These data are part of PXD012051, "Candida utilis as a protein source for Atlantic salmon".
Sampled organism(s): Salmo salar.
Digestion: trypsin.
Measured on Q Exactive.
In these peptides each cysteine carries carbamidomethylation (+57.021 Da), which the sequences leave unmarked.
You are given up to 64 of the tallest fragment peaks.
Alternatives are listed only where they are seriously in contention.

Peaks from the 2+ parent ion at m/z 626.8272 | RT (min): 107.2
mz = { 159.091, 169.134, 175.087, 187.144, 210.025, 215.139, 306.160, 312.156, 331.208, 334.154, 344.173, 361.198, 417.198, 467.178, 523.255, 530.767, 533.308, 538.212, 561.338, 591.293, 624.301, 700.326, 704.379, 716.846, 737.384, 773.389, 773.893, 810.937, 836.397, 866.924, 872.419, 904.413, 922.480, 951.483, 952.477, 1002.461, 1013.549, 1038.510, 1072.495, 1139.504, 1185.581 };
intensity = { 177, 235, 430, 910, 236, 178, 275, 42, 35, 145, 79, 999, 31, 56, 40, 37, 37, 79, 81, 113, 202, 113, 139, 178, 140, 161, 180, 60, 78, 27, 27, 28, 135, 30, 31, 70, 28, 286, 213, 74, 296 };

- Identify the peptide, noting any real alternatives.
  TISDVITSMASK [99%]

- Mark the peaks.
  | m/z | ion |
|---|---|
| 523.255 | y5+ |
| 624.301 | y6+ |
| 737.384 | y7+ |
| 951.483 | y9+ |
| 1038.510 | y10+ |
| 215.139 | b2+ |
| 417.198 | b4+ |
| 187.144 | a2+ |